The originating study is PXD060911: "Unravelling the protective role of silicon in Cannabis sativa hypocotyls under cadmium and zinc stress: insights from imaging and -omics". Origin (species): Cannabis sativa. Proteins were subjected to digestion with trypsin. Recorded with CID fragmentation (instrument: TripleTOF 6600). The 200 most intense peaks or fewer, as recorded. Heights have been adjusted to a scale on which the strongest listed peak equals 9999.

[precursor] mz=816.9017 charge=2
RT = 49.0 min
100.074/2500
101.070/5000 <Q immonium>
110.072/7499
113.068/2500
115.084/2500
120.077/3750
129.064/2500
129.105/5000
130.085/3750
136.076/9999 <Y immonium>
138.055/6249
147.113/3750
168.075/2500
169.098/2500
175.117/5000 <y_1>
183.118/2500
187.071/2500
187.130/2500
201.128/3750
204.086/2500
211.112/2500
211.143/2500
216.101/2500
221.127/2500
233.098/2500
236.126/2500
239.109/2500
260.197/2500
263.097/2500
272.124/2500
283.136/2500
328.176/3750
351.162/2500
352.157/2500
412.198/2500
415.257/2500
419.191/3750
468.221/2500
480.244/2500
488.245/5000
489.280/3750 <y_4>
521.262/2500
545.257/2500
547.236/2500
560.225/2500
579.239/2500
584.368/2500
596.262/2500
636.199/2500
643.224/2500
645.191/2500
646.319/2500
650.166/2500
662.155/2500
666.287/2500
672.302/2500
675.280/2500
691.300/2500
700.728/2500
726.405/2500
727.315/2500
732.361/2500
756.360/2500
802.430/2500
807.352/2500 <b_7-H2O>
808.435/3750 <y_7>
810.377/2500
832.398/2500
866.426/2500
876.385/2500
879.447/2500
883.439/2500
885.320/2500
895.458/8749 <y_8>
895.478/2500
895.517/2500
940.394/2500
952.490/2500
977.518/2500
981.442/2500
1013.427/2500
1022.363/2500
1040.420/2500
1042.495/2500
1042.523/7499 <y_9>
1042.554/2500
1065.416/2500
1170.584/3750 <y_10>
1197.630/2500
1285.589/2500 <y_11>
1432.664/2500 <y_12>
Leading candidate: VTFDQFSGYVTVNR 99%
Mods: none; Monoisotopic mass: 1631.7944 Da; Explained intensity: 20%; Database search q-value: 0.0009; Measured neutral mass: 1631.789 Da; Order taken from the database: V1-T2, G8-V10, T11-N13